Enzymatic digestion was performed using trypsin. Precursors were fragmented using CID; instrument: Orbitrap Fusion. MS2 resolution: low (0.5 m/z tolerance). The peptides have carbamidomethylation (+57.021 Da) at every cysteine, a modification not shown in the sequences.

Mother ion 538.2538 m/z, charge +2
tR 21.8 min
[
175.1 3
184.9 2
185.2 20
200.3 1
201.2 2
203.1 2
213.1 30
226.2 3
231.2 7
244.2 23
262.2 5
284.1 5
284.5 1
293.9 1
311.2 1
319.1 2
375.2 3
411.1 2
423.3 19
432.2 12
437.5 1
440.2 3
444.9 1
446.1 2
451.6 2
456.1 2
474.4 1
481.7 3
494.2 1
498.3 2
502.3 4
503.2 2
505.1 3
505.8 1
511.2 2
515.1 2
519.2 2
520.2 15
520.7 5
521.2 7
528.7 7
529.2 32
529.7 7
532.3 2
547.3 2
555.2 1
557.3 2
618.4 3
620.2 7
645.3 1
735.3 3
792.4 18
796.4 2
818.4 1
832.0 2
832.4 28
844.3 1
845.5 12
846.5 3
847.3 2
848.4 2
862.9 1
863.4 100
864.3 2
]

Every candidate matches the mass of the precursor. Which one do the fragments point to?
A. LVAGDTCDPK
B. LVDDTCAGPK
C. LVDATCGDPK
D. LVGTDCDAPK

A: LVAGDTCDPK.

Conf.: 0.99
Fragment matches:
185.2  a2
213.1  b2
226.2  y2-H2O
244.2  y2
284.1  b3
423.3  y8-H2O 2+
432.2  y8 2+
456.1  b5
481.7  y9 2+
502.3  y4-NH3
519.2  y4
529.2  parent-H2O 2+
620.2  y5
735.3  y6
792.4  y7
832.4  b8
863.4  y8
864.3  y8 isotope